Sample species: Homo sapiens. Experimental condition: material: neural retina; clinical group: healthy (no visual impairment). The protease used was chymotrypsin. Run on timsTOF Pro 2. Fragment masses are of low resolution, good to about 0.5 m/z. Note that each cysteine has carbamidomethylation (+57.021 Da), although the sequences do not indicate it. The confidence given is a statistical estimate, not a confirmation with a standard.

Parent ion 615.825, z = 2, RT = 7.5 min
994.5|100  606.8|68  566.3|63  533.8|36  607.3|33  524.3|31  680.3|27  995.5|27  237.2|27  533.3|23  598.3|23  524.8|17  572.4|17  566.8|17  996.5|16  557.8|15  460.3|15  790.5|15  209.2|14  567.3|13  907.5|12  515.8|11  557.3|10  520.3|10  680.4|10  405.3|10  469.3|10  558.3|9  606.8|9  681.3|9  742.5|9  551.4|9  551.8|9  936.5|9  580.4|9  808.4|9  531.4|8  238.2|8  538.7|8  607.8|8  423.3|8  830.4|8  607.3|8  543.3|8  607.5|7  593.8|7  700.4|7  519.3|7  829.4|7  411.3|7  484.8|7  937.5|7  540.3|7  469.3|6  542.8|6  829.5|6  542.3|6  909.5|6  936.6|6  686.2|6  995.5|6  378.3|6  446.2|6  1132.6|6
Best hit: VHSVKKEQEF
Match probability: 99%
Formula: C55H87N15O17 | Calculated monoisotopic mass: 1229.6404 Da | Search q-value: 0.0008 | Protein: Bcl-2-associated transcription factor 1 (BCLAF1, Q9NYF8) | Precursor neutral mass: 1229.635 Da
Peak identities: 680.3 (y5), 808.4 (y6), 907.5 (y7), 994.5 (y8), 566.3 (y9²⁺), 237.2 (b2), 551.4 (b5), 936.5 (b8), 557.3 (y9-H2O²⁺), 405.3 (b4-H2O), 533.3 (b5-H2O), 524.3 (b9-H2O²⁺), 209.2 (a2), 790.5 (b7-H2O or y6-H2O), 606.8 (precursor-H2O²⁺), 995.5 (y8 isotope)